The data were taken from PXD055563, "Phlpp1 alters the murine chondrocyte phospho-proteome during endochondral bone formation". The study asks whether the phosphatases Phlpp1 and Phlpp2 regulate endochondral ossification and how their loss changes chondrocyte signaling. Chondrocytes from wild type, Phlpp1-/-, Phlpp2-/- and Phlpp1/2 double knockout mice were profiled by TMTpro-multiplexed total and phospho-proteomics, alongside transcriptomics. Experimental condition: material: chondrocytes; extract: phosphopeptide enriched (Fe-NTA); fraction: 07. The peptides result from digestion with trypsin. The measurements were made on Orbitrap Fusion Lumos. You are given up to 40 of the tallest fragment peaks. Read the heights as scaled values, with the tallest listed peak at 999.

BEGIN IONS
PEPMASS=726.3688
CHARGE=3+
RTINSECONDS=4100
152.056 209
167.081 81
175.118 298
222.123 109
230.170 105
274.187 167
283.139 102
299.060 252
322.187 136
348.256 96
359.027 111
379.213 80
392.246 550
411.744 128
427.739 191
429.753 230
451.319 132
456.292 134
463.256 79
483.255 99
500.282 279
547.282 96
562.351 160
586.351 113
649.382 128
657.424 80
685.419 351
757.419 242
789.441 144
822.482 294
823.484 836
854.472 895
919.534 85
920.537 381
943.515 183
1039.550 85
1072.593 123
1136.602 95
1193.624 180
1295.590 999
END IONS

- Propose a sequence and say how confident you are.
  [TMTpro]-SIGSAS[Phospho]PGPGQPPLSSPTR
Certainty: 0.98

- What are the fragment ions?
  175.12 is y1, 547.28 is y5, 757.42 is y7, 379.21 is y7(2+), 854.47 is y8, 427.74 is y8(2+), 1039.55 is y10, 1136.60 is y11, 1193.62 is y12, 392.25 is b1, 562.35 is b3, 649.38 is b4, 483.26 is y9-NH3(2+), 789.44 is b6-H3PO4, 943.52 is b8-H3PO4, 283.14 is internal-PGQ

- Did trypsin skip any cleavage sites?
  None were missed.

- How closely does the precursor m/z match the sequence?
  m/z calculated: 726.3689. Resulting error: -0.2 ppm.